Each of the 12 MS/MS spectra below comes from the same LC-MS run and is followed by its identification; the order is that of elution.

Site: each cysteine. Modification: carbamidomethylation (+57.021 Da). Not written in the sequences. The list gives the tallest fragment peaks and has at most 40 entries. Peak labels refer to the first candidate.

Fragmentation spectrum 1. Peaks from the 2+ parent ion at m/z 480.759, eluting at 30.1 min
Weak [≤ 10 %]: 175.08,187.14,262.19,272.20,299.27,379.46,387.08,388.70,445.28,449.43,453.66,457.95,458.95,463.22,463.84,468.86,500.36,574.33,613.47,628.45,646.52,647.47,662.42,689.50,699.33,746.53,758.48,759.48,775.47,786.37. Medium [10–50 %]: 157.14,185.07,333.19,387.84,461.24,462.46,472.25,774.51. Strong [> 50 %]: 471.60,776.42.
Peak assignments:
- 175.08: y(1)
- 262.19: y(2)
- 333.19: y(3)
- 461.24: y(4)
- 574.33: y(5)
- 689.50: y(6)
- 776.42: y(7)
- 445.28: y(8)²⁺
- 185.07: b(2)
- 272.20: b(3)
- 387.08: b(4)
- 500.36: b(5)
- 628.45: b(6)
- 699.33: b(7)
- 786.37: b(8)
- 157.14: a(2) or y(1)-H2O
- 471.60: prec-H2O²⁺
Proposed peptides:
1) AISDIQASR: 0.99
Formula: C39H69N13O15

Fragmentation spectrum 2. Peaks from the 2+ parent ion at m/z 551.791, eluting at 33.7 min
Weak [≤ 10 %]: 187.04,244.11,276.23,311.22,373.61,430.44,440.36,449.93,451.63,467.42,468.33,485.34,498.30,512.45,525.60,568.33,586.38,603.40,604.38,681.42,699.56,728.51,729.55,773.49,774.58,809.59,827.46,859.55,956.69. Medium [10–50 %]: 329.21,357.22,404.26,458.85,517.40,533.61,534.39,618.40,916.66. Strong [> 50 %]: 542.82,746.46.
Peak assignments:
- 276.23: y(2)
- 404.26: y(3)
- 517.40: y(4)
- 618.40: y(5)
- 746.46: y(6)
- 859.55: y(7)
- 430.44: y(7)²⁺
- 916.66: y(8)
- 458.85: y(8)²⁺
- 187.04: b(2)
- 244.11: b(3)
- 357.22: b(4)
- 485.34: b(5)
- 586.38: b(6)
- 699.56: b(7)
- 827.46: b(8)
- 728.51: y(6)-H2O
- 449.93: y(8)-H2O²⁺
- 467.42: b(5)-H2O
- 468.33: b(5)-NH3
- 568.33: b(6)-H2O
- 681.42: b(7)-H2O
- 809.59: b(8)-H2O
- 329.21: a(4)
- 542.82: prec-H2O²⁺
Proposed peptides:
1) GEGIQTLQEK: 0.99
Formula: C46H79N13O18

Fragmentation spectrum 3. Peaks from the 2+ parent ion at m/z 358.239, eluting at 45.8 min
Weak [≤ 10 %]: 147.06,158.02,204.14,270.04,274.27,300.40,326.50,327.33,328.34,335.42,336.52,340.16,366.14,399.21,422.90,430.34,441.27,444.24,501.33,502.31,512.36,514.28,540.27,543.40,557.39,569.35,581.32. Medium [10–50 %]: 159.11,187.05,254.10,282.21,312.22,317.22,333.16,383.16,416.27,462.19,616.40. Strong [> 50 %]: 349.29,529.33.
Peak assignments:
- 147.06: y(1)
- 204.14: y(2)
- 317.22: y(3)
- 416.27: y(4)
- 529.33: y(5)
- 616.40: y(6)
- 187.05: b(2)
- 569.35: b(6)
- 282.21: b(3)-H2O
- 159.11: a(2)
- 349.29: prec-H2O²⁺
Proposed peptides:
1) VSIVIGK: 0.99
Formula: C33H62N8O9

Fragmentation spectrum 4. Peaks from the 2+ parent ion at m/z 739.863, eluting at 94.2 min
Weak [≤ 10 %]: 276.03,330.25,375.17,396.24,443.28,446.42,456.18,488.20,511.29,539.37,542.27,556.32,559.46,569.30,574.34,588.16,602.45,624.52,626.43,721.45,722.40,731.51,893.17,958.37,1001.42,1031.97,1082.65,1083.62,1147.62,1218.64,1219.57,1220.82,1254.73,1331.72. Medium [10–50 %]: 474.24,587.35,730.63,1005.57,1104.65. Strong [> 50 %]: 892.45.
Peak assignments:
- 892.45: y(7)
- 1005.57: y(8)
- 1104.65: y(9)
- 602.45: y(10)²⁺
- 276.03: b(3)
- 375.17: b(4)
- 474.24: b(5)
- 587.35: b(6)
- 456.18: b(5)-H2O
- 569.30: b(6)-H2O
- 730.63: prec-H2O²⁺
- 588.16: b(6)+i
Proposed peptides:
1) SGMVVIPCSEMLR: 0.90
Formula: C61H107N17O19S3

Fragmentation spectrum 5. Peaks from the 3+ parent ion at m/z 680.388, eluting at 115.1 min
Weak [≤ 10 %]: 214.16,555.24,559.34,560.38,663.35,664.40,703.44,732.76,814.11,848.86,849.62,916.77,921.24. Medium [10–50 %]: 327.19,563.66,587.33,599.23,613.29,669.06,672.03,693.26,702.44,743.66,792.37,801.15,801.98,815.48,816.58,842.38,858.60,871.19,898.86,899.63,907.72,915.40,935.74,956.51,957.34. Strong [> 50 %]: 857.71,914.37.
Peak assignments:
- 587.33: y(5)
- 702.44: y(6)
- 815.48: y(7)
- 914.37: y(8)
- 956.51: y(17)²⁺
- 559.34: b(5)
- 563.66: b(10)²⁺
- 842.38: b(15)²⁺
- 898.86: b(16)²⁺
- 816.58: y(7)+i
- 915.40: y(8)+i
Proposed peptides:
1) KAETEKPDLIVLDVMLPK: 0.99
Formula: C92H159N21O28S

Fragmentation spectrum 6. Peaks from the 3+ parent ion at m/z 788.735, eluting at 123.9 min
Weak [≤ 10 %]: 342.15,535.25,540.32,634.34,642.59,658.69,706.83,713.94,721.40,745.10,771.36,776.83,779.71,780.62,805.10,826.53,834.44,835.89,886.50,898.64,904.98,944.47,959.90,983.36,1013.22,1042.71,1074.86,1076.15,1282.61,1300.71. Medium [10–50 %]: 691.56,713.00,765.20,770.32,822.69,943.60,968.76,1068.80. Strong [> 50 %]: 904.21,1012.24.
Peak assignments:
- 898.64: y(9)
- 691.56: y(14)²⁺
- 765.20: y(15)²⁺
- 822.69: y(16)²⁺
- 904.21: y(17)²⁺
- 968.76: y(18)²⁺
- 1012.24: y(19)²⁺
- 1068.80: y(20)²⁺
- 713.00: y(20)³⁺
- 342.15: b(3)
- 721.40: b(6)
- 983.36: b(8)
- 540.32: b(5)-H2O
Proposed peptides:
1) DLLSEYDFPGDDVPVVKGSALK: 0.90
Formula: C107H166N24O36

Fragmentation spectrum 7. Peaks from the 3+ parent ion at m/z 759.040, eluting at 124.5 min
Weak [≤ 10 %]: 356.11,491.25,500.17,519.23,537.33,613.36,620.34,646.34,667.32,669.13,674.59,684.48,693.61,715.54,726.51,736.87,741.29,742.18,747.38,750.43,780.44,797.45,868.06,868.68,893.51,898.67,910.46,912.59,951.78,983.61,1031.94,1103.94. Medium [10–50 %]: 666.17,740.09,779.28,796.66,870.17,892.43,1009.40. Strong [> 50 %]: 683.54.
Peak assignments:
- 868.68: y(7)
- 683.54: y(12)²⁺
- 740.09: y(13)²⁺
- 796.66: y(14)²⁺
- 870.17: y(15)²⁺
- 951.78: y(16)²⁺
- 1009.40: y(17)²⁺
- 537.33: b(4)
- 910.46: b(7)
- 356.11: b(3)-H2O
- 519.23: b(4)-H2O
- 666.17: b(5)-H2O
- 779.28: b(6)-H2O
- 892.43: b(7)-H2O
- 667.32: b(5)-H2O+i
- 780.44: b(6)-H2O+i
- 893.51: b(7)-H2O+i
Proposed peptides:
1) EEDYFLIPTAEVPITNMHR: 0.90
Formula: C102H155N25O32S

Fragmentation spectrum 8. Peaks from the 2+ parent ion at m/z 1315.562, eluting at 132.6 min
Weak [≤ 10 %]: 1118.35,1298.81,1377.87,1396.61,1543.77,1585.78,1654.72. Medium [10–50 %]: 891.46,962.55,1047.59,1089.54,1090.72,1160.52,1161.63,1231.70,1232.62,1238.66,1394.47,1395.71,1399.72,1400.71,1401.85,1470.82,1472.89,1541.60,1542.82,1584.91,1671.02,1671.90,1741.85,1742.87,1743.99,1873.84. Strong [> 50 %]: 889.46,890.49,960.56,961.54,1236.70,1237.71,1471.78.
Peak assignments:
- 889.46: y(7)
- 960.56: y(8)
- 1089.54: y(9)
- 1236.70: y(10)
- 1399.72: y(11)
- 1470.82: y(12)
- 1047.59: b(8)
- 1160.52: b(9)
- 1231.70: b(10)
- 1741.85: b(14)
- 1377.87: b(11)-NH3
- 890.49: y(7)+i
- 1090.72: y(9)+i
- 1161.63: b(9)+i
- 1400.71: y(11)+i
- 1742.87: b(14)+i
Proposed peptides:
1) IWEEAECEIAYFEAPEEETER: 0.90
Formula: C115H164N26O43S

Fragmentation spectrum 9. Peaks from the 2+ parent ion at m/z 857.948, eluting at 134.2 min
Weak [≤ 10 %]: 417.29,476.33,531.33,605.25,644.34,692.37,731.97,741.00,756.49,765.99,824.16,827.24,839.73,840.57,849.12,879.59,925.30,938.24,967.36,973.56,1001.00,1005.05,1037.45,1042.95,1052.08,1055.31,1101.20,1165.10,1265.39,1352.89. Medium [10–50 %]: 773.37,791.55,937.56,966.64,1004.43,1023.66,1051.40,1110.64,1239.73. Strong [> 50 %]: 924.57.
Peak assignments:
- 924.57: y(7)
- 1023.66: y(8)
- 1110.64: y(9)
- 1239.73: y(10)
- 1352.89: y(11)
- 741.00: y(12)²⁺
- 476.33: b(4)
- 605.25: b(5)
- 692.37: b(6)
- 791.55: b(7)
- 731.97: y(12)-H2O²⁺
- 773.37: b(7)-H2O
- 849.12: prec-H2O²⁺
Proposed peptides:
1) AYQIESVPCFLLFK: 0.99
Formula: C82H123N17O21S

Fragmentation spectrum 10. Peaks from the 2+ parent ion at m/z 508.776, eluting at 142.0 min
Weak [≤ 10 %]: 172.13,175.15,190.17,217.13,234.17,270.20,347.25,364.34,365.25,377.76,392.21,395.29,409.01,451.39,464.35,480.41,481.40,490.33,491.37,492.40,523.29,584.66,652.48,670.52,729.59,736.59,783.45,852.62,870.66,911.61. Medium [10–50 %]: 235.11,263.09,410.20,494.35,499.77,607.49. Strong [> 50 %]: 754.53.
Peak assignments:
- 234.17: y(2)
- 347.25: y(3)
- 494.35: y(4)
- 607.49: y(5)
- 754.53: y(6)
- 377.76: y(6)²⁺
- 263.09: b(2)
- 410.20: b(3)
- 523.29: b(4)
- 670.52: b(5)
- 783.45: b(6)
- 870.66: b(7)
- 392.21: b(3)-H2O
- 235.11: a(2)
- 499.77: prec-H2O²⁺
Proposed peptides:
1) DFFLFLSK: 0.99
Formula: C52H73N9O12

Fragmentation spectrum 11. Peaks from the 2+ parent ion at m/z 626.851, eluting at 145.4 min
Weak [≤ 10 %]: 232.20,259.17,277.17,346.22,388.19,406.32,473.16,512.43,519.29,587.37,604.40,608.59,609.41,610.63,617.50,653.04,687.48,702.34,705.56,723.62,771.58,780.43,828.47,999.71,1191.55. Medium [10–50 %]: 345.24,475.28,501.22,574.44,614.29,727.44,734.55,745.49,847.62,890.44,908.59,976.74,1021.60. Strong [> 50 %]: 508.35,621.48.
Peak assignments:
- 232.20: y(2)
- 345.24: y(3)
- 508.35: y(4)
- 621.48: y(5)
- 734.55: y(6)
- 847.62: y(7)
- 976.74: y(8)
- 277.17: b(2)
- 406.32: b(3)
- 519.29: b(4)
- 745.49: b(6)
- 908.59: b(7)
- 1021.60: b(8)
- 259.17: b(2)-H2O
- 388.19: b(3)-H2O
- 501.22: b(4)-H2O
- 614.29: b(5)-H2O
- 727.44: b(6)-H2O
- 890.44: b(7)-H2O
Proposed peptides:
1) EFELLLYLGR: 0.99
Formula: C60H93N13O16

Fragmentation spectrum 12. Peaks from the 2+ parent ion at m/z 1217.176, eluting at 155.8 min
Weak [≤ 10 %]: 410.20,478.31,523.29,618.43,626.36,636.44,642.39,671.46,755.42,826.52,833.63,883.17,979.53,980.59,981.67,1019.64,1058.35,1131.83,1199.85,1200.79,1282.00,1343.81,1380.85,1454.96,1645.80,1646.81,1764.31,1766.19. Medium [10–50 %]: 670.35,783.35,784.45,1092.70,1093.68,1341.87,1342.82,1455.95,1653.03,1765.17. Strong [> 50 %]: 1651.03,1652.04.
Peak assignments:
- 833.63: y(8)
- 1131.83: y(11)
- 1341.87: y(13)
- 1454.96: y(14)
- 1651.03: y(16)
- 1764.31: y(17)
- 410.20: b(3)
- 670.35: b(5)
- 783.35: b(6)
- 979.53: b(8)
- 1092.70: b(9)
- 642.39: a(5)
- 755.42: a(6)
- 784.45: b(6)+i
Proposed peptides:
1) FFDFIIPVIPIINASNSGDILK: 0.90
Formula: C117H181N25O31

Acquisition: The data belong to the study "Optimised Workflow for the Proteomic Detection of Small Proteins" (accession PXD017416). Origin (species): Bacillus subtilis subsp. subtilis str. 168. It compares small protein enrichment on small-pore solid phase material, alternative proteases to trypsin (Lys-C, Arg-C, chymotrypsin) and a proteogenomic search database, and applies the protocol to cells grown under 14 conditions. Sample conditions: strain: 168 trp+; material: cells; extract: trypsin digest; method: LTQ Orbitrap Elite, CID. For digestion, trypsin was used. Fragmentation used: CID. Fragments were measured at unit resolution, so match them within 0.5 m/z.